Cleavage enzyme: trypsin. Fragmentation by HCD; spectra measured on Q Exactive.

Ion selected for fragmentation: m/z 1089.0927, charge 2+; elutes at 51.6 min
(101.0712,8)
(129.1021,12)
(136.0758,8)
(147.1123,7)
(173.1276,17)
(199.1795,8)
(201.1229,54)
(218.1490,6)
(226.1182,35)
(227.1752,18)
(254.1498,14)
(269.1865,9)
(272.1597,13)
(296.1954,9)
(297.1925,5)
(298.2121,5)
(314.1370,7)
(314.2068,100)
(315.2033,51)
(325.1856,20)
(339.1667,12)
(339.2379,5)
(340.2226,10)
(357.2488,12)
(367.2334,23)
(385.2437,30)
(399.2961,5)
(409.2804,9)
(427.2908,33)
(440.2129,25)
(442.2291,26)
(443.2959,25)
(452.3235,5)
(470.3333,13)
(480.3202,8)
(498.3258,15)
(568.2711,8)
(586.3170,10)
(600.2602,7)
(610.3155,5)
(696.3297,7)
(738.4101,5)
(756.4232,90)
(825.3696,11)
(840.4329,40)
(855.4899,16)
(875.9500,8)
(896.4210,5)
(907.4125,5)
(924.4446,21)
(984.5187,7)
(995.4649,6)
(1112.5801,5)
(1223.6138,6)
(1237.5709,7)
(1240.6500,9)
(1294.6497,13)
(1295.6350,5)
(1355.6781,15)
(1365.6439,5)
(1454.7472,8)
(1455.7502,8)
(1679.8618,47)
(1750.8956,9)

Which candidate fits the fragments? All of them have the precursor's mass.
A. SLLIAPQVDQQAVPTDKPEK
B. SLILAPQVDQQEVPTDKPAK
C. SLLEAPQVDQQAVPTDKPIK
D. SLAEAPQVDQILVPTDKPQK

(B)
Looking at matched b and y ions, we get 14 for A, 18 for B, 4 for C and 3 for D.

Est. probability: 99%
Labelled peaks:
| m/z | ion |
|---|---|
| 147.1123 | y1 |
| 218.1490 | y2 |
| 315.2033 | y3 |
| 443.2959 | y4 |
| 756.4232 | y7 |
| 855.4899 | y8 |
| 1112.5801 | y10 |
| 1240.6500 | y11 |
| 1355.6781 | y12 |
| 1454.7472 | y13 |
| 1679.8618 | y15 |
| 840.4329 | y15++ |
| 1750.8956 | y16 |
| 875.9500 | y16++ |
| 201.1229 | b2 |
| 314.2068 | b3 |
| 427.2908 | b4 |
| 498.3258 | b5 |
| 129.1021 | y1-H2O |
| 297.1925 | y3-H2O |
| 738.4101 | y7-H2O |
| 1223.6138 | y11-NH3 |
| 296.1954 | b3-H2O |
| 409.2804 | b4-H2O |
| 480.3202 | b5-H2O |
| 173.1276 | a2 |
| 399.2961 | a4 |
| 470.3333 | a5 |
| 199.1795 | LI-CO internal |
| 226.1182 | PQ internal |
| 227.1752 | LI internal |
| 298.2121 | ILA internal |
| 325.1856 | PQV internal |
| 440.2129 | PQVD internal |
| 442.2291 | PTDK internal |
| 568.2711 | PQVDQ internal |
| 610.3155 | PTDKPA internal |
| 696.3297 | PQVDQQ internal |
| 101.0712 | immonium Q |
| 1455.7502 | y13 M+1 |